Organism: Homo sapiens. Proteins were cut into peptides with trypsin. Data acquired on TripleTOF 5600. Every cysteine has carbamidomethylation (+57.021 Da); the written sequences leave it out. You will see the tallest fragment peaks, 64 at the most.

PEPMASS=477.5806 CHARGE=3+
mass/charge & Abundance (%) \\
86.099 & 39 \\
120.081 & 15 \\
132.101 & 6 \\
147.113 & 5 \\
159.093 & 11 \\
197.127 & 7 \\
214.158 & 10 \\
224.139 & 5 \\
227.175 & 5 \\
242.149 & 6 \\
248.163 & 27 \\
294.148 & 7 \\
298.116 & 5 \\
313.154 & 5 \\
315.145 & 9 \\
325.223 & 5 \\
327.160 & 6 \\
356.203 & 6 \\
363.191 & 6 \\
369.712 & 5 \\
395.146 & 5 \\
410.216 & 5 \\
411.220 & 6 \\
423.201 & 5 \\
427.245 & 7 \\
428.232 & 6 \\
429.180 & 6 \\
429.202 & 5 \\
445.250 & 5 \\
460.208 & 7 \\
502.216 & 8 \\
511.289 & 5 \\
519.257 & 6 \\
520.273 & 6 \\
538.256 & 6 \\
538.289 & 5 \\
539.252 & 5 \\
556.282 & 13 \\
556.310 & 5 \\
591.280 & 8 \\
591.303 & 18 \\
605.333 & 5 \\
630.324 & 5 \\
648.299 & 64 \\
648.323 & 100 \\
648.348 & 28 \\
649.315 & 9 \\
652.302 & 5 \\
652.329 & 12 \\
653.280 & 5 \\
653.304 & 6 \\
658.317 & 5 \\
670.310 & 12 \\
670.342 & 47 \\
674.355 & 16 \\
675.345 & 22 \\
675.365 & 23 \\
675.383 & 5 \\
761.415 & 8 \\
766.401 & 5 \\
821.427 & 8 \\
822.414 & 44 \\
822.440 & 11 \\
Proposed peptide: QIWQNLGLDDTK
How sure: high, 99%
Could also be: none
Mods: none
Molecular formula: C63H99N17O21
Monoisotopic mass: 1429.7201 Da
Precursor error: -0.1 ppm
Explained intensity: 52%
Cleavages seen: 9 of 11
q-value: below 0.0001
Taxon: Homo sapiens
Order not shown by the fragments: Q1-I2, L8-D9
Peaks accounted for:
y1	147.113
y2	248.163
y3	363.191
y5	591.303
y6	648.323
y7	761.415
b2	242.149
b3	428.232
b4	556.282
b5	670.342
y4-18	460.208
y6-18	630.324
b2-18	224.139
b3-18	410.216
b4-18	538.289
b4-17	539.252
b5-18	652.329
b5-17	653.304
b6-17	766.401
b7-18	822.414
a2	214.158
int WQ	315.145
imm L/I	86.099
imm W	159.093